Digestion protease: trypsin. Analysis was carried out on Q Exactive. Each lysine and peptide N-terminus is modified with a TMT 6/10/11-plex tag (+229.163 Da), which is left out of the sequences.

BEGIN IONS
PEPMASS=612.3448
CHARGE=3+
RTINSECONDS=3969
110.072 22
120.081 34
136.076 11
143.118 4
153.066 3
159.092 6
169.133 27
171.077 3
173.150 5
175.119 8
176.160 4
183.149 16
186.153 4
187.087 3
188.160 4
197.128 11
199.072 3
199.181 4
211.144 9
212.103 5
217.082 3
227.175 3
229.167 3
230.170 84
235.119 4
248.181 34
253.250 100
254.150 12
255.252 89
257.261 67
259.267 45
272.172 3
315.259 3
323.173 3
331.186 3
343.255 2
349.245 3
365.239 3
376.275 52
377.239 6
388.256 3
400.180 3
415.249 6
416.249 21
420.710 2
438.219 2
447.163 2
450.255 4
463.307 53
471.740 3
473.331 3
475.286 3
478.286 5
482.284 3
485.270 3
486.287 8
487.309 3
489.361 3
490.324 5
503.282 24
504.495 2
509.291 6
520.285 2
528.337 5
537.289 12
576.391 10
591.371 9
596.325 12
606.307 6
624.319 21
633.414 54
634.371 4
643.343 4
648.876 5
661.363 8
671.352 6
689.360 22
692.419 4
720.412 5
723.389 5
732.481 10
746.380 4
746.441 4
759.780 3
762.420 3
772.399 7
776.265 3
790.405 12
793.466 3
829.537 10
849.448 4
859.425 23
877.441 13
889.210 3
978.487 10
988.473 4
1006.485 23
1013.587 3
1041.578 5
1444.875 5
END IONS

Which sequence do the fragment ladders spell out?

The 3+ precursor at m/z 612.3448 corresponds to a neutral mass of 1834.013 Da.

Here is the y series, read from the C-terminus and starting from water plus a proton (19.018):
y1 376.275: +357.257 = K(+229.16)
y2 463.307: +87.032 = S
y3 576.391: +113.084 = L/I
y4 633.414: +57.023 = G
y5 732.481: +99.067 = V
y6 829.537: +97.056 = P
Beyond the last y ion, up to the whole peptide (MH+): 1005.48 = unidentified residues

b fragments, read from the N-terminus, starting with one proton (1.007):
b1 416.249: +415.242 = W with the terminal +229.16
b2 503.282: +87.033 = S
b3 689.360: +186.078 = W
b4 790.405: +101.045 = T
b5 877.441: +87.036 = S
b6 1006.485: +129.044 = E

It matches WSWTSEPVGISK, which is 1834.003 Da by calculation. The masses do not tell L from I, so that choice is not read from the ladders.

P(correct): 99%
Annotated peaks: Imm-W = 159.092, whole tag = 230.170, internal-PVG = 254.150, y1 = 376.275, a1 = 388.256, b1 = 416.249, y2 = 463.307, a2 = 475.286, b2-18 = 485.270, b2 = 503.282, y3 = 576.391, y4 = 633.414, a3 = 661.363, b3-18 = 671.352, b3 = 689.360, y5 = 732.481, b4-18 = 772.399, b4 = 790.405, y6 = 829.537, a5 = 849.448, b5-18 = 859.425, b5 = 877.441, a6 = 978.487, b6-18 = 988.473, b6 = 1006.485